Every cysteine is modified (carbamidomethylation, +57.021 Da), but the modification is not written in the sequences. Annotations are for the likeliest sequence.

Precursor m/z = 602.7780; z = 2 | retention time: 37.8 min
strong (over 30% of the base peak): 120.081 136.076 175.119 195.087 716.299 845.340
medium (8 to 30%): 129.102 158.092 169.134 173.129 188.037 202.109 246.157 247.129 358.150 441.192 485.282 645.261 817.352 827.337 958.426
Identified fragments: b8 845.340, b2 195.087, b7 716.299, imm. Y 136.076, y2 247.129, b8-H2O 827.337, b9 958.426, b4-H2O 441.192, b3 358.150, b6 645.261
Proposed sequence: GHYTEGAELID
Assignment confidence: 0.99
Modified residues: none | Chemical formula: C52H77N13O20 | Calculated mass: 1203.5408 Da | Mass error: +0.6 ppm | Share of listed intensity explained: 54% | Bond coverage: 6 of 10 | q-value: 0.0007 | Termini: one end was not made by the enzyme

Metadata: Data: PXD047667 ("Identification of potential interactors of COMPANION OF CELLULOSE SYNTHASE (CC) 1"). The analysed material came from Arabidopsis thaliana. Conditions of this sample: material: seedlings; time: 10 days growth; medium: liquid half-strength Murashige and Skoog with 1% sucrose; extract: microsomal fraction, anti-GFP immunoprecipitation. Proteins were digested with trypsin. Spectra were acquired by HCD fragmentation; the instrument was Q Exactive HF.